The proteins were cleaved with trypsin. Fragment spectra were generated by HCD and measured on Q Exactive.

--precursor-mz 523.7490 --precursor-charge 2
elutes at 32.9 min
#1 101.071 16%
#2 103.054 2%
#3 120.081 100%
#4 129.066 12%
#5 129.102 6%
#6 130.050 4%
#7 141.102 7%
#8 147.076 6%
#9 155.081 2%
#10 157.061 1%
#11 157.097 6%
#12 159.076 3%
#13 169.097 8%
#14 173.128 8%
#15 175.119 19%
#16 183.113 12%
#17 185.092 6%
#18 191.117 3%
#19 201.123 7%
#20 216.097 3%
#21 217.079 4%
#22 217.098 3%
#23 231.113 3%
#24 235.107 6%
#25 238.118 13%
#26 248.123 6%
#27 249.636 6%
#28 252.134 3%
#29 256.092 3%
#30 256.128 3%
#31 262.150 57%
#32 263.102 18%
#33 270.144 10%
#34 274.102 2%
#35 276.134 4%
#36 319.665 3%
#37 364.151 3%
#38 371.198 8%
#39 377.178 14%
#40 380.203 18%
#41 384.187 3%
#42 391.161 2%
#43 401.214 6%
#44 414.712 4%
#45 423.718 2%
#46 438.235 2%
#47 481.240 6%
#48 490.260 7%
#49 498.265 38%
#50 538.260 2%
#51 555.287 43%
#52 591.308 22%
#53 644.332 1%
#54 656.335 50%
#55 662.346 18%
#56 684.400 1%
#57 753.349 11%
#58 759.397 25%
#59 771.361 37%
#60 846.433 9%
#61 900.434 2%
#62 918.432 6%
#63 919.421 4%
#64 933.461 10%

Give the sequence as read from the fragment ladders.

Precursor (2+) at m/z 523.7490: neutral mass 1045.483 Da.

The y-ion series, read from the C-terminus, with a start of 19.018 (water plus a proton):
y1 175.119: +156.101 = R
y3 401.214: +226.095 = maybe E + P; order not shown
y4 498.265: +97.051 = P
y5 555.287: +57.022 = G
y6 656.335: +101.048 = T
y7 771.361: +115.026 = D
y8 918.432: +147.071 = F
From the last y ion to the intact peptide (MH+): 128.06 = maybe Q, or A + G; order not shown

The b ions, taken from the N-terminus, build up from a proton (1.007):
b 129.066: +128.059 = maybe Q, or A + G; order not shown
b 276.134: +147.068 = F
b 391.161: +115.027 = D

These singly charged ions give only part of the sequence: {128.059}FDTGP{226.095}R.

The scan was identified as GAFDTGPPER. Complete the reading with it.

GA weighs 128.059, for the gap of 128.059.
PE weighs 226.095, for the gap of 226.095.
Calculated mass 1045.483 Da; observed 1045.483 Da.

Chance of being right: 99%
Explained peaks: 101.07 a(2), 120.08 imm F, 129.07 b(2), 155.08 internal GP, 159.08 internal TG, 175.12 y(1), 235.11 internal FD-CO, 238.12 internal TGP-H2O, 252.13 internal GPP, 256.09 internal DTG-H2O, 256.13 internal TGP, 263.10 internal FD, 274.10 internal DTG, 276.13 b(3), 319.67 y(6)-H2O^2, 364.15 internal FDT, 377.18 y(7)-H2O^2, 384.19 y(3)-NH3, 391.16 b(4), 401.21 y(3), 481.24 y(4)-NH3, 498.27 y(4), 538.26 y(5)-NH3, 555.29 y(5), 656.34 y(6), 753.35 y(7)-H2O, 771.36 y(7), 918.43 y(8)